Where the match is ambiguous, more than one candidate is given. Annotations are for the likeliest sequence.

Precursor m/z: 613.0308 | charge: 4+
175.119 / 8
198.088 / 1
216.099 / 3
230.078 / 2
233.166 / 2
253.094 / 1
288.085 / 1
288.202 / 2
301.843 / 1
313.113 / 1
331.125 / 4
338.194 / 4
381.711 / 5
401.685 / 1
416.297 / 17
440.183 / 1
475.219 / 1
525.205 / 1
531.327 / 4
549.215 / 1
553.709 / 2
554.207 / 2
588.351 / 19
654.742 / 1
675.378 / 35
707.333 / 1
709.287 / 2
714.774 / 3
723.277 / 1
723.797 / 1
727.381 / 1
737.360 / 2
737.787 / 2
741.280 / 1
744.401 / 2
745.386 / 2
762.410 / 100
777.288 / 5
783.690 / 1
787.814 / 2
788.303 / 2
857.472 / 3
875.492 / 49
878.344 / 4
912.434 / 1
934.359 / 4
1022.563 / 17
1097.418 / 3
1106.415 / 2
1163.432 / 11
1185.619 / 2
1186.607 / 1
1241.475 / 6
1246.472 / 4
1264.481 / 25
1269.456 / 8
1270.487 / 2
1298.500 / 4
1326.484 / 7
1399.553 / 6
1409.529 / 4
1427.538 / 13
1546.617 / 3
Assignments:
  175.119 y1+ +R
  288.202 y2+ +I
  416.297 y3+ +K
  531.327 y4+ +D
  588.351 y5+ +G
  675.378 y6+ +S
  338.194 y6++
  762.410 y7+ +S
  381.711 y7++
  875.492 y8+ +L
  1022.563 y9+ +F
  1185.619 y10+ +Y
  912.434 y16++
  216.099 b3+ +TGG
  331.125 b4+ +D
  741.280 b8+
  878.344 b9+ +H
  1264.481 b13+
  1427.538 b14+ +Y
  787.814 b15++ +F
  744.401 y7-H2O+
  745.386 y7-NH3+
  857.472 y8-H2O+
  198.088 b3-H2O+
  313.113 b4-H2O+
  723.277 b8-H2O+
  1246.472 b13-H2O+
  1409.529 b14-H2O+
  1399.553 a14+
  230.078 internal GGD
  253.094 internal HD
  288.085 internal GDD
Candidate: TGGDTGHDHVGDDYFLSSGDKIR
Confidence: confident, 99%
Chemical formula: C103H153N31O39 | Calculated monoisotopic mass: 2448.0942 Da | Precursor mass error: -0.0 ppm | Explained intensity: 80% | Cleavages seen: 15 of 22 | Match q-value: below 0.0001 | Order not shown by the fragments: T1-G3, T5-H7, V10-D13

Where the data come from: The sample analysed here came from Sordaria macrospora. Experimental condition: strain: R19027 (wild type); genotype: wild type; genome: PRJNA391581; material: mycelium; time: 7 days; medium: BMM liquid medium; method: trypsin digestion, pH 8. The enzyme used for digestion was trypsin.